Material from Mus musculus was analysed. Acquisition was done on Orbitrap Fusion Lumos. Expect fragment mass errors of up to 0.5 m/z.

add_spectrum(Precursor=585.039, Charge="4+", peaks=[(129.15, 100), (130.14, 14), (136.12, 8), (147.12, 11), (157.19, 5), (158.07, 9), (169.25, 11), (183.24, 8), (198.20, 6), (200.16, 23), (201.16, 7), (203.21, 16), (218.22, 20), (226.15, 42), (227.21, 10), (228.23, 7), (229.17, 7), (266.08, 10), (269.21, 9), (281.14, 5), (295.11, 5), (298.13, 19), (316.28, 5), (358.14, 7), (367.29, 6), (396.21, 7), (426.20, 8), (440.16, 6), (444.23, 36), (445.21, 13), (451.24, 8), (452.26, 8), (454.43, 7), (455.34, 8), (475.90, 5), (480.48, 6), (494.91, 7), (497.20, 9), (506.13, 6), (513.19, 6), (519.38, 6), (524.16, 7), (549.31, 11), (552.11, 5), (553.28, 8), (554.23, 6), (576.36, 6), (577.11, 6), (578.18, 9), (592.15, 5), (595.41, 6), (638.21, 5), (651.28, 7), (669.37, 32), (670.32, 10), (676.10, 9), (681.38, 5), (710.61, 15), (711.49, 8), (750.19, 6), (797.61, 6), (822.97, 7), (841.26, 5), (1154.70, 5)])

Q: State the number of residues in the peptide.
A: It has 20 residues.

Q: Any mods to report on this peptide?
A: Yes. Reportable: phosphorylation on S3 and phosphorylation on S8.

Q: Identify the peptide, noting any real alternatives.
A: AKS(ph)PMPKS(ph)PVEEVKPKPEAK (near certain, 99%)

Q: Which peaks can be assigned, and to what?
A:
- y1-H2O, 129.15
- y1, 147.12
- b2, 200.16
- y2, 218.22
- b3-H3PO4, 269.21
- b5 2+ or b6-H3PO4 2+, 298.13
- y4-H2O, 426.20
- y4, 444.23
- b5-H3PO4, 497.20
- y14 3+ or y15-H3PO4 3+, 549.31
- b5-NH3 or y10 2+, 578.18
- y6, 669.37
- y6 isotope, 670.32
- y12 2+, 676.10
- y13-H3PO4 2+, 710.61
- y7, 797.61
- y15-H3PO4 2+, 822.97
- y10, 1154.70

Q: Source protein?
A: Neurofilament medium polypeptide (Nefm, P08553), residues 603 to 622.

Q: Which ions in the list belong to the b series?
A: b2.